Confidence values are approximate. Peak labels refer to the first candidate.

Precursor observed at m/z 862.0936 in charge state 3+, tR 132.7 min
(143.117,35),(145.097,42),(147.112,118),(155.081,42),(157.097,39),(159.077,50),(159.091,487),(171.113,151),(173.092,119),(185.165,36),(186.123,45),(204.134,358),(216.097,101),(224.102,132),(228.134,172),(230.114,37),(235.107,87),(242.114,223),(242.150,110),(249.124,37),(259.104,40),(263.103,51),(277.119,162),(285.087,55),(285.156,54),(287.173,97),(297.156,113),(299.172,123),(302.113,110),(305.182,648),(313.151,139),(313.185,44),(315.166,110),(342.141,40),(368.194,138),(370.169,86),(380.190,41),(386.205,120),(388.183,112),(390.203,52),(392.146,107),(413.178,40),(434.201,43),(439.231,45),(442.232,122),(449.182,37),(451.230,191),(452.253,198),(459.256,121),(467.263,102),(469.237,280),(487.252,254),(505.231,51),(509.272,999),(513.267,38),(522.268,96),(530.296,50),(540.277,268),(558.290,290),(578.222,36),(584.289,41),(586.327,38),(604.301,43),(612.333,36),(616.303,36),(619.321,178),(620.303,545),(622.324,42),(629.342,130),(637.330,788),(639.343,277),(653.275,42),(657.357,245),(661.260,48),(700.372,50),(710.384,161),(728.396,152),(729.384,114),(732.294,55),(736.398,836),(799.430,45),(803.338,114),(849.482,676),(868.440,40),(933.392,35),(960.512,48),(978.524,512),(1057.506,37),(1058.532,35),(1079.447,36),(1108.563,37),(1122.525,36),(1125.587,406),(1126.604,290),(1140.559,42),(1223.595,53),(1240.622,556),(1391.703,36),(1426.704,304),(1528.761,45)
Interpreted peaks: 147.11: y1 +K; 204.13: y2 +G; 305.18: y3 +T; 452.25: y4 +F; 509.27: y5 +G; 637.33: y6 +Q; 736.40: y7 +V; 849.48: y8 +L; 978.52: y9 +E; 1125.59: y10 +F; 1240.62: y11 +D; 1426.70: y12 +W; 173.09: b2 +AT; 388.18: b5 +SAG; 487.25: b6 +V; 558.29: b7 +A; 657.36: b8 +V; 728.40: b9 +A; 799.43: b10 +A; 186.12: y2-H2O; 287.17: y3-H2O; 619.32: y6-H2O; 620.30: y6-NH3; 960.51: y9-H2O; 1108.56: y10-NH3; 1223.60: y11-NH3; 155.08: b2-H2O; 242.11: b3-H2O; 313.15: b4-H2O; 370.17: b5-H2O; 469.24: b6-H2O; 540.28: b7-H2O; 639.34: b8-H2O; 710.38: b9-H2O; 1140.56: b14-H2O; 145.10: a2; 459.26: a6; 530.30: a7; 143.12: internal VA-CO; 157.10: internal GV; 159.08: internal SA; 171.11: internal VA; 216.10: internal SAG; 228.13: internal VQ; 230.11: internal AAS; 235.11: internal DF-CO; 242.15: internal AVA; 249.12: internal FT; 259.10: internal SNG; 263.10: internal DF; 277.12: internal FE; 285.16: internal VQG; 299.17: internal AGVA; 302.11: internal WD; 313.19: internal AVAA; 315.17: internal SAGV; 390.20: internal FEL; 392.15: internal DFE; 434.20: internal QGFT; 449.18: internal WDF; 505.23: internal DFEL; 578.22: internal WDFE; 159.09: immonium W
Peptide matches:
1. ATSAGVAVAASNGTWDFELVQGFTGK: 0.99
PTMs: none
Chemical formula: C115H174N30O38
Error: -0.6 ppm
Bond coverage: 19 of 25
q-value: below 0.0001
Source protein: Major outer membrane protein (Bd0427, Q6MQN4)
Protein positions: 150-175
Species: Bdellovibrio bacteriovorus
Measured neutral mass: 2583.259 Da

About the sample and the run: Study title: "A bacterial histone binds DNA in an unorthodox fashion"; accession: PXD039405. Conditions of this sample: organism: Bdellovibrio bacteriovorus; material: cells; extract: whole cell extract; method: Q Exactive, HCD, 120 min gradient. Protease: trypsin. Fragmentation: HCD.